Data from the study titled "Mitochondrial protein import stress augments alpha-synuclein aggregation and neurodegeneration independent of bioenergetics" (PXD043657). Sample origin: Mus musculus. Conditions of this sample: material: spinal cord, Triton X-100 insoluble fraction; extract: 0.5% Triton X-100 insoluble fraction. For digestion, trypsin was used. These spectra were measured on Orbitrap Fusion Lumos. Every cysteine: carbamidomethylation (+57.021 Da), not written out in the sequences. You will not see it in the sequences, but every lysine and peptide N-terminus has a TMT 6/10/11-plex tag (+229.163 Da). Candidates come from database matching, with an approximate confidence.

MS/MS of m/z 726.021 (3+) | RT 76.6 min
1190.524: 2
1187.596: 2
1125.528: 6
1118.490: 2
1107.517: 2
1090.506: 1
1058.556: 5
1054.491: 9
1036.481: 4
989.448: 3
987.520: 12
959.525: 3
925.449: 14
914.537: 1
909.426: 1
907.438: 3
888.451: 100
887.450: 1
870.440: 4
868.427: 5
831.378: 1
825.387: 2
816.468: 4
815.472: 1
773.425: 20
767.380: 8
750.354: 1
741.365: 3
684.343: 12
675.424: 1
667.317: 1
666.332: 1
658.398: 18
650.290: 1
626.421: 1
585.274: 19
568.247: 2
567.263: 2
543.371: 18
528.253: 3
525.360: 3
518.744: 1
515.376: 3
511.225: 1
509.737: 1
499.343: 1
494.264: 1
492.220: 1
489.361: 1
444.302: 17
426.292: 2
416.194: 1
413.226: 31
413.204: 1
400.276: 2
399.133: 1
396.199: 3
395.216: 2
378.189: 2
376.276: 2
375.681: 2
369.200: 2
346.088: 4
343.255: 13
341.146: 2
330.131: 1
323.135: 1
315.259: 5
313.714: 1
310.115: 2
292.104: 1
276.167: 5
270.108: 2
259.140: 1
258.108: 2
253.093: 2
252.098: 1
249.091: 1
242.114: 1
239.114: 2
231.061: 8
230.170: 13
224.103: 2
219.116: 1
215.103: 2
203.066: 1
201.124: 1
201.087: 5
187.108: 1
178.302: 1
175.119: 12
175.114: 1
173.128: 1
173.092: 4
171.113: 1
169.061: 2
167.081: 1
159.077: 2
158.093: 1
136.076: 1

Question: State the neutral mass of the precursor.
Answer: 2175.041 Da. Working: subtract the proton mass 1.00728 from the m/z, then multiply by 3.

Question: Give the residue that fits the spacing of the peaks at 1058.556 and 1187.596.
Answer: Between the peaks lies a gap of 129.040, matching glutamate (E), for which the residue mass is 129.043.

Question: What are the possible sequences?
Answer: LTVDDDVAEGTM[+15.9949]VGDHTR, near certain, 99%

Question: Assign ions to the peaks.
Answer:
888.451: b_6
413.226: y_3
773.425: b_5
585.274: y_5
658.398: b_4
543.371: b_3
444.302: b_2
925.449: y_9-CH4SO
343.255: b_1
230.170: intact tag
684.343: y_6
175.119: y_1
987.520: b_7
1054.491: y_10-CH4SO
231.061: internal-DD
767.380: y_7-CH4SO
1125.528: y_11-CH4SO
276.167: y_2
1058.556: b_8
201.087: internal-AE
868.427: y_8-CH4SO
315.259: a_1
346.088: internal-DDD
870.440: b_6-H2O
173.092: internal-AE-CO
528.253: y_4
396.199: y_3-NH3
515.376: a_3
525.360: b_3-H2O
959.525: a_7
989.448: y_9
426.292: b_2-H2O
567.263: y_5-H2O
1187.596: b_9
395.216: y_3-H2O
310.115: internal-GDH
258.108: internal-AEG
159.077: internal-GT
239.114: internal-HT
1118.490: y_10
215.103: internal-VD
568.247: y_5-NH3
253.093: internal-DH
259.140: y_2-NH3
831.378: y_7
201.124: internal-TV
173.128: internal-TV-CO
203.066: internal-DD-CO
416.194: y_7 2+
511.225: y_4-NH3
666.332: y_6-H2O
249.091: internal-TM[+15.9949]
158.093: y_1-NH3
187.108: internal-VD-CO
171.113: internal-VA
330.131: internal-VDD
667.317: y_6-NH3

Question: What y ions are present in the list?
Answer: y1, y2, y3, y4, y5, y6, y7, y9 and y10.